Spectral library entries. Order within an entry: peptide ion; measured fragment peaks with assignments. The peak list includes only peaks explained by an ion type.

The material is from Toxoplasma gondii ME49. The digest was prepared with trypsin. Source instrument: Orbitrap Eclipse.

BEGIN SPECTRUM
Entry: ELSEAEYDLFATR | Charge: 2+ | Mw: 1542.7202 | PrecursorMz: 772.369
* 120.081; 57 F immonium
* 136.075; 82 Y immonium
* 175.119; 32 y1
* 215.139; 55 a2
* 607.357; 41 y5
* 722.385; 36 y6
* 885.450; 100 y7
* 1014.488; 87 y8
* 1085.528; 87 y9
* 1214.571; 28 y10
* 1301.604; 84 y11
END SPECTRUM
Certainty: very high

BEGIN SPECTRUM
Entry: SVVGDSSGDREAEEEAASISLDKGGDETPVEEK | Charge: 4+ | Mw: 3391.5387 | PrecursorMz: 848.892
* 129.102; 9 y1-18
* 147.112; 7 y1
* 159.113; 85 a2
* 187.108; 48 b2
* 258.144; 4 y2-18
* 272.125; 6 internal-VGD
* 276.156; 12 y2
* 286.177; 7 b3
* 326.171; 5 internal-PVE
* 387.187; 10 y3-18
* 405.199; 13 y3
* 594.794; 18 y11^2
* 601.323; 28 y5
* 652.308; 7 y12^2
* 702.373; 6 y6
* 752.360; 20 y14^2
* 808.908; 9 y15^2
* 831.408; 6 y7
* 852.421; 27 y16^2
* 863.746; 8 y24^3
* 887.943; 25 y17^2
* 921.088; 8 y26^3
* 923.458; 15 y18^2
* 950.103; 9 y27^3
* 979.116; 33 y28^3
* 987.967; 6 y19^2
* 1003.465; 7 y9
* 1017.461; 24 y29^3
* 1036.468; 81 y30^3
* 1060.483; 35 y10
* 1069.490; 100 y31^3
* 1102.518; 7 y32^3
* 1303.604; 15 y12
* 1416.684; 8 y13
* 1503.701; 22 y14
END SPECTRUM
Certainty: very high

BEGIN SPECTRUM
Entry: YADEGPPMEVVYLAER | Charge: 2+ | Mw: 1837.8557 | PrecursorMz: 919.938
* 136.075; 66 Y immonium
* 175.119; 27 y1
* 207.113; 20 a2
* 235.108; 23 b2
* 252.137; 11 internal-GPP
* 302.098; 18 internal-DEG
* 332.125; 10 b3-18
* 350.136; 39 b3
* 375.200; 21 y3
* 455.196; 23 internal-PPME
* 488.282; 14 y4
* 554.269; 13 internal-PPMEV
* 651.347; 32 y5
* 652.344; 100 y11^2
* 653.335; 14 internal-PPMEVV
* 750.415; 31 y6
* 849.485; 35 y7
* 978.524; 27 y8
* 1109.558; 17 y9
* 1110.565; 21 y9 M+1
* 1206.616; 70 y10
* 1303.676; 59 y11
* 1360.695; 37 y12
END SPECTRUM
Certainty: very high

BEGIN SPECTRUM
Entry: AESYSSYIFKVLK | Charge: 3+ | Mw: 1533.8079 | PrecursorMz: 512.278
* 102.055; 20 E immonium
* 120.080; 13 F immonium
* 129.102; 21 y1-18
* 130.086; 10 y1-17
* 136.075; 54 Y immonium
* 147.113; 15 y1
* 173.092; 83 a2
* 201.087; 39 b2
* 223.108; 100 internal-SY-28
* 251.103; 30 internal-SY
* 260.197; 13 y2
* 270.110; 4 b3-18
* 276.171; 12 internal-FK
* 288.120; 4 b3
* 320.125; 17 internal-SYS-18
* 338.135; 12 internal-SYS
* 359.265; 8 y3
* 375.239; 4 internal-FKV
* 451.221; 4 internal-SSYI
* 455.794; 6 y7^2
* 487.361; 12 y4
* 488.325; 8 internal-IFKV
* 499.310; 5 y8^2
* 542.825; 16 y9^2
* 624.355; 5 y10^2
* 634.429; 28 y5
* 667.872; 7 y11^2
* 723.888; 4 y12-17^2
* 747.514; 25 y6
* 910.576; 17 y7
* 997.610; 16 y8
* 1084.643; 33 y9
END SPECTRUM
Certainty: very high